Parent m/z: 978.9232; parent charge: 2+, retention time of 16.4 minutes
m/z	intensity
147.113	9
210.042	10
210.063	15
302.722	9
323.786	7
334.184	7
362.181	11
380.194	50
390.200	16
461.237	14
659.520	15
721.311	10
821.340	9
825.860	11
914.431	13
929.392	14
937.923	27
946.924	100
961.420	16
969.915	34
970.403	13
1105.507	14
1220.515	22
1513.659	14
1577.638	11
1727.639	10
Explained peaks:
147.113 → y1
390.200 → y3
461.237 → y4
380.194 → b3
1105.507 → b9
1513.659 → y13-CH4SO
362.181 → b3-H2O
946.924 → precursor-CH4SO²⁺
969.915 → precursor-H2O²⁺
970.403 → precursor-NH3²⁺
Possible peptides: {"ELHPDRNQDDEM[+15.9949]ANEK": "very likely"}
Mods: oxidation on M12; Molecular formula: C77H121N25O33S; Calculated monoisotopic mass: 1955.8279 Da; Precursor error: +2.0 ppm; Protein: DnaJ homolog dnj-20 (dnj-20, Q8MPX3); Location: 50-65; Species: Caenorhabditis elegans; Measured neutral mass: 1955.832 Da; Residues the ladder does not order: E1-H3, P4-D9, D10-M12, N14-E15

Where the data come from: The study covers Caenorhabditis elegans and Homo sapiens. The proteins were cleaved with trypsin. Fragment spectra were generated by HCD and measured on Q Exactive HF.